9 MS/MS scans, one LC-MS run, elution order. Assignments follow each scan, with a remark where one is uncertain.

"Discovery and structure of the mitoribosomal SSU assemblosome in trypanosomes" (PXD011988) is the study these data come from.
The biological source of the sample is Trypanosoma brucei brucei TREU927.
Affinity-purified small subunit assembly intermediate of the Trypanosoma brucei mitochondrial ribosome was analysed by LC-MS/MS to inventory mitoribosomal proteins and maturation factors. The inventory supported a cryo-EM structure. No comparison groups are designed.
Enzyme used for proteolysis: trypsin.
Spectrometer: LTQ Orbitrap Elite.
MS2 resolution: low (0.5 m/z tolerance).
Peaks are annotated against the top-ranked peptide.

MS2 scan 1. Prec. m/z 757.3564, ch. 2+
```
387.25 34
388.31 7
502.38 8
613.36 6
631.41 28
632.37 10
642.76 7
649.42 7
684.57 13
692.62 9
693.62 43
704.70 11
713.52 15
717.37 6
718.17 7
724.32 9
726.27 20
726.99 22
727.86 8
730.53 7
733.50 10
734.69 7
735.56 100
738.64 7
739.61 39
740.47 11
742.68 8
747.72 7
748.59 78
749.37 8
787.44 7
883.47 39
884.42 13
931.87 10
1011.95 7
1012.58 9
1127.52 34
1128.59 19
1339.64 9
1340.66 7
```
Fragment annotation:
387.25 y3
388.31 y3 isotope
502.38 y4
613.36 y5-H2O
631.41 y5
632.37 y5 isotope
748.59 p-H2O 2+
883.47 b9
884.42 b9 isotope
1012.58 b10
1127.52 b11
1128.59 y10
1339.64 b13
1340.66 b13 isotope
Best match: ANISATSTDEDVLR and a sodium ion in place of a proton (+21.982 Da), position not fixed by the fragments
Confidence in the match: 40%

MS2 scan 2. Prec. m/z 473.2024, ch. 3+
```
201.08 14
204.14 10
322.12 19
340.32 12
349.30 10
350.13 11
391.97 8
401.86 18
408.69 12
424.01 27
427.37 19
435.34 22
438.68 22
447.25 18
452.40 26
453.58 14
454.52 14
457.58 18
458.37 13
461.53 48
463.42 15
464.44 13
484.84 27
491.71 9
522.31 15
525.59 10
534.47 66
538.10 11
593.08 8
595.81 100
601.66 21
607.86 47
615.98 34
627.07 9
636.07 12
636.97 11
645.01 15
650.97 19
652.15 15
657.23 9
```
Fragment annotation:
204.14 y2
435.34 y7 2+
484.84 y8 2+
534.47 y4
601.66 y10 2+
607.86 b10 2+
Best match: NTYAVAYTYEGK with a calcium ion in place of two protons (+37.947 Da); the site is not settled
Confidence in the match: 90%

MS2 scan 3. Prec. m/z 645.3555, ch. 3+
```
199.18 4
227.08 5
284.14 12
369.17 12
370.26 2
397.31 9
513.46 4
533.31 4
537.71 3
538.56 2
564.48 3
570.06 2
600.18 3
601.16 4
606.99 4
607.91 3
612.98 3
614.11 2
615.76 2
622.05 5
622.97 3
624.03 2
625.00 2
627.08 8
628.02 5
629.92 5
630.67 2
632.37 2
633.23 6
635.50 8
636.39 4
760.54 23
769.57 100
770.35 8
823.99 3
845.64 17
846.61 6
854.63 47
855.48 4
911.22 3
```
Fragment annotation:
284.14 b3
369.17 a4
397.31 b4
622.05 y10 2+
760.54 y13-H2O 2+
769.57 y13 2+
845.64 y15-H2O 2+ or b15 2+
854.63 y15 2+
911.22 y16 2+
Best match: LLGLPVVN(+0.98)HHTHEEIPK
Confidence in the match: 95%

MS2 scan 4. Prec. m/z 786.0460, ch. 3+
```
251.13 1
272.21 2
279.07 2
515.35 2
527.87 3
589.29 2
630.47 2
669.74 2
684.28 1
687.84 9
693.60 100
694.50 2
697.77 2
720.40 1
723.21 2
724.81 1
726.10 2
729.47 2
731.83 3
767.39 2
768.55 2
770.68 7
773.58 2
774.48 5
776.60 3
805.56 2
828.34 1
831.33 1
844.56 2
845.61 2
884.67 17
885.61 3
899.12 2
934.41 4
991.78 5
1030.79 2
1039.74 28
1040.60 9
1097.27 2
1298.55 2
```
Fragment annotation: no assignments
Best match: unassigned

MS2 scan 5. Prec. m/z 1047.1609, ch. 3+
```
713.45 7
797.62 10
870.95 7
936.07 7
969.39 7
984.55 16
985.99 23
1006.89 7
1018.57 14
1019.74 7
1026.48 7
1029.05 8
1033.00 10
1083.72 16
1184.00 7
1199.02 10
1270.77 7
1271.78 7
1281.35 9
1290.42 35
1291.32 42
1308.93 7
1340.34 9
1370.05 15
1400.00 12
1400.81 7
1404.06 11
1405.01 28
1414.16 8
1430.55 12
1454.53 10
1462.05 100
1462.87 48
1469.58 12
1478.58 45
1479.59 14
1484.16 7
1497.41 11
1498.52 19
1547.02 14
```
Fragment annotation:
713.45 y13 2+
797.62 y15 2+
870.95 y16 2+
984.55 y9
1018.57 y26 3+
1029.05 b17 2+
1083.72 y10
1270.77 b10
1271.78 b10 isotope
1281.35 b22-H2O 2+
1290.42 b22 2+
1291.32 y22 2+
1400.00 b11
1400.81 b11 isotope
1462.05 b25 2+
1469.58 y25-H2O 2+
1478.58 y25 2+
1497.41 b26 2+
1547.02 b12
Best match: SPPLYMYFRDEFPATQLVSQADVEDAK with a sodium ion in place of a proton (+21.982 Da); the site is not settled
Confidence in the match: 40%

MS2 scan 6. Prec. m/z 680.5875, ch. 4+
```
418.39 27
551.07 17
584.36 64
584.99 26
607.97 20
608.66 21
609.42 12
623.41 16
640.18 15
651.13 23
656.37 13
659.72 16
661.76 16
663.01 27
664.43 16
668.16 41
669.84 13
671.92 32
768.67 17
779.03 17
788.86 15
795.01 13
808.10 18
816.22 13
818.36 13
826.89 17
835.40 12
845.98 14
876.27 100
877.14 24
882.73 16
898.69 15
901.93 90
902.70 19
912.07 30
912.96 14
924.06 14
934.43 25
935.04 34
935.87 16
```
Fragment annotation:
418.39 y7 2+
816.22 b16 2+
818.36 y7-NH3 or y15-H2O 2+
835.40 y7
876.27 y16 2+
898.69 b8
Best match: QPIDIAFIAPVEPPAADTPSFSELR, carrying a calcium ion in place of two protons (+37.947 Da) at an undetermined site
Confidence in the match: 35%

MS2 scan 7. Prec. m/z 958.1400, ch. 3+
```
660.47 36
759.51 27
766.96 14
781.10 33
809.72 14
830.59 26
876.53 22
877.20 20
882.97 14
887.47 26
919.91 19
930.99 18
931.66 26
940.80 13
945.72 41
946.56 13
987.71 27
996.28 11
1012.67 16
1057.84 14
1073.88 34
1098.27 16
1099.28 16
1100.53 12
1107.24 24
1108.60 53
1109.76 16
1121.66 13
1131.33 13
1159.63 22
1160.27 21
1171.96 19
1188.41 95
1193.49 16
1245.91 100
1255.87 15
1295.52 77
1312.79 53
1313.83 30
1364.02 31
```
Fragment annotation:
660.47 y6
759.51 y7
781.10 b16 2+
809.72 b17 2+
830.59 y8
882.97 b18 2+
887.47 y16 2+
930.99 y17 2+
945.72 y9
946.56 y9 isotope
987.71 y18 2+
1012.67 b11
1057.84 b21 2+
1073.88 y20 2+
1098.27 b22-H2O 2+
1107.24 b22 2+
1108.60 y10
1109.76 y10 isotope
1131.33 y21 2+
1159.63 y22 2+
1188.41 y23 2+
1245.91 y24 2+
1255.87 y11
1295.52 y25 2+
1312.79 y12
1313.83 y12 isotope
1364.02 b27 2+
Best match: GLIVDGGDGDISPENVGFYDAVTADLIK, carrying a sodium ion in place of a proton (+21.982 Da) at an undetermined site
Confidence in the match: 90%

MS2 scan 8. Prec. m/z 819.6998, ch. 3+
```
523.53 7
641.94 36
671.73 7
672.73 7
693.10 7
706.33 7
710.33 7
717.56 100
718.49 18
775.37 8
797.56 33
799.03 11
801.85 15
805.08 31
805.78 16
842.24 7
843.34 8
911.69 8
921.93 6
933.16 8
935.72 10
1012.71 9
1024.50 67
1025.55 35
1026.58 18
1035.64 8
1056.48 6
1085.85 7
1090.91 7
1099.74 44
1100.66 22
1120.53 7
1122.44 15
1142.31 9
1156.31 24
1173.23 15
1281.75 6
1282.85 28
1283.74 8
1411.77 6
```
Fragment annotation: no assignments
Best match: not identified

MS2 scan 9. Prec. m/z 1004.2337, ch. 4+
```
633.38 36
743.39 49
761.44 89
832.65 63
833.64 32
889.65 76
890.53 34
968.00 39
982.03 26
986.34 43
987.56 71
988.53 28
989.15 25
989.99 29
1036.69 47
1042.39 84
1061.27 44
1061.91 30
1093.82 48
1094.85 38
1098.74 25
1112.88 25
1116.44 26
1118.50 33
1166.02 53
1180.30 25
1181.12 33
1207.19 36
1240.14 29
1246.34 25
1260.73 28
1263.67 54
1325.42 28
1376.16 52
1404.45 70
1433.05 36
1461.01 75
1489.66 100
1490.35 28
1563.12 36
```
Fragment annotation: no assignments
Best match: unidentified